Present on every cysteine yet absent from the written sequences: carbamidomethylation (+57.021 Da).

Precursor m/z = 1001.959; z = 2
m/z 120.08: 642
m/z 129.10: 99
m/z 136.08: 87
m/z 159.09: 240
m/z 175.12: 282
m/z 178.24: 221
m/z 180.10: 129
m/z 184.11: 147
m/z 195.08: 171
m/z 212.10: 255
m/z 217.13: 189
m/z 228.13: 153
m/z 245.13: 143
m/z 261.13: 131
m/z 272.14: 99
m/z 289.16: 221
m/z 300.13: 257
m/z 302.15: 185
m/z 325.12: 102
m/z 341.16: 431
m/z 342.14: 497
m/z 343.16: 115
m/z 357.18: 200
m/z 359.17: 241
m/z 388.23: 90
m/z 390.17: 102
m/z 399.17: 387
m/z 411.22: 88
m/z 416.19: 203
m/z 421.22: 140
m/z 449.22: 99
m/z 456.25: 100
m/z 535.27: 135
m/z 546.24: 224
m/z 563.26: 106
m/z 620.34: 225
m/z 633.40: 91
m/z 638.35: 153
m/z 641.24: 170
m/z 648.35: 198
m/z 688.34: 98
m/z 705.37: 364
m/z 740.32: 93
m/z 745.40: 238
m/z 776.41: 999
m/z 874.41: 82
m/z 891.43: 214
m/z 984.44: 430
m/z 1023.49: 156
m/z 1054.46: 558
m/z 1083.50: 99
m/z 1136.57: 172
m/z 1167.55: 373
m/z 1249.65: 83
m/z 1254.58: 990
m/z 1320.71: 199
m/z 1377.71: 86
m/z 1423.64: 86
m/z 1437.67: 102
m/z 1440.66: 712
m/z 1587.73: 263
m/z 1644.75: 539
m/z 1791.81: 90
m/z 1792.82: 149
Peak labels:
  175.12 y1 +R
  289.16 y2 +N
  388.23 y3 +V
  648.35 y5 +PY
  705.37 y6 +G
  776.41 y7 +A
  891.43 y8 +D
  1054.46 y9 +M[Dioxidation]
  1167.55 y10 +I
  1254.58 y11 +S
  1440.66 y12 +W
  1587.73 y13 +F
  1644.75 y14 +G
  1791.81 y15 +F
  212.10 b2 +NP
  359.17 b3 +F
  416.19 b4 +G
  563.26 b5 +F
  272.14 y2-NH3
  688.34 y6-NH3
  874.41 y8-NH3
  1423.64 y12-NH3
  195.08 b2-NH3
  341.16 b3-H2O
  342.14 b3-NH3
  399.17 b4-NH3
  546.24 b5-NH3
  184.11 a2
  535.27 a5
  217.13 internal-PF-CO
  245.13 internal-PF
  261.13 internal-PY
  302.15 internal-PFG
  449.22 internal-PFGF
  120.08 immonium F
  136.08 immonium Y
  159.09 immonium W
  1792.82 y15 13C
Candidates: {"NPFGFWSIM[Dioxidation]DAGPYVNR": "probable, 90%"}
Formula: C92H127N23O26S | Bonds covered: 14 of 16 | Measured neutral mass: 2001.903 Da

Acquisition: Sample source (organism): Prevotella intermedia ATCC 25611 = DSM 20706. Sample conditions: strain: ATCC 25611; medium: brain-heart infusion and tryptic soy broth with hemin, vitamin K and cysteine; time: 24 h growth. Proteins were proteolysed with trypsin. Tandem mass spectra were obtained on Orbitrap Fusion Lumos.